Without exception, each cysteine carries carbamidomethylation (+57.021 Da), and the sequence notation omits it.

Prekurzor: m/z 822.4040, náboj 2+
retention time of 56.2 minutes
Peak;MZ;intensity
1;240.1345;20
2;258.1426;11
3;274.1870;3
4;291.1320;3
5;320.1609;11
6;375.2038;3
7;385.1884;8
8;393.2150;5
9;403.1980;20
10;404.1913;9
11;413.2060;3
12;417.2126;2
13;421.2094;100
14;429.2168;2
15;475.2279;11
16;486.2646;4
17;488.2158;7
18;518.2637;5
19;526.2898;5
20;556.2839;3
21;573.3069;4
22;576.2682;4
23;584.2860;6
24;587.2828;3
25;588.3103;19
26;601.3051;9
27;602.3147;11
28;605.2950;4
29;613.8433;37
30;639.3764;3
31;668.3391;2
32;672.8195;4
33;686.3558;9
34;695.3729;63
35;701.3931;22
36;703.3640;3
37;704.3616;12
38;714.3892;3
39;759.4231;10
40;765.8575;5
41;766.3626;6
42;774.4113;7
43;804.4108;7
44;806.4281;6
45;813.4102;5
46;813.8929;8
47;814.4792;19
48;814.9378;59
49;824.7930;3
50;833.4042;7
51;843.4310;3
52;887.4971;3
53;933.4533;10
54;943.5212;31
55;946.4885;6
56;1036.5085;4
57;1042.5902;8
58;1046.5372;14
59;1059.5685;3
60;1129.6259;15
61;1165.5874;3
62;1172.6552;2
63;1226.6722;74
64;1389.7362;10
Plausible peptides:
1) IWGNHSSTQFPDVR (prob. 55%)
Assigned peaks:
y2	274.19
y4	486.26
y10(2+)	587.28
y12(2+)	672.82
y13(2+)	765.86
y13(2+) iso1	766.36
precursor-H2O(2+)	813.41
precursor-NH3(2+)	813.89
y9	1036.51

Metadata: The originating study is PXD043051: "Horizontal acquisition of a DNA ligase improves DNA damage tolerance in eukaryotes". Sample origin: Adineta vaga. Experimental condition: material: whole animal soluble protein extract. Enzymatic digestion was performed using trypsin. Instrument = timsTOF Pro.